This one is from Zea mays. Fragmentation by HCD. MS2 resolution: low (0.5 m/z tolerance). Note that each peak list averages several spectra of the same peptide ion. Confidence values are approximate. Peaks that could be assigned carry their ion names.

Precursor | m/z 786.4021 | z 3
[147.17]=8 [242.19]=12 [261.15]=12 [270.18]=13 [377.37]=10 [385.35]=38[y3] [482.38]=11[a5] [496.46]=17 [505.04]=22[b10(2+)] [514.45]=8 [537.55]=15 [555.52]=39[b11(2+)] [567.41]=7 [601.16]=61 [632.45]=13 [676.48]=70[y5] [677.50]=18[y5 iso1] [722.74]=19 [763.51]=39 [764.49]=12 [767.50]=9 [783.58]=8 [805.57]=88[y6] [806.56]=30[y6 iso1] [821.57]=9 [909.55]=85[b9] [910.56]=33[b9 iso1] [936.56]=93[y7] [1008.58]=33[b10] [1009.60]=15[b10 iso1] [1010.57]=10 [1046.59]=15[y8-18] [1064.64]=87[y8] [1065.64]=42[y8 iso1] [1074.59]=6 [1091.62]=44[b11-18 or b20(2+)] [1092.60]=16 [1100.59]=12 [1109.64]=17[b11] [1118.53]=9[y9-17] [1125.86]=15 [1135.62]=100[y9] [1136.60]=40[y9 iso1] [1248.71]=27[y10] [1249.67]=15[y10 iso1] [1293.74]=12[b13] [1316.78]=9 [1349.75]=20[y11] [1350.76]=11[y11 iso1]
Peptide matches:
- AATHEASLQVTLAQMEYQLPR	99%
Modifications: none
Chemical formula: C102H165N29O33S
Calculated mass: 2356.1845 Da
Residues whose order the peaks leave open: A1-Q9, Y17-Q18, L19-R21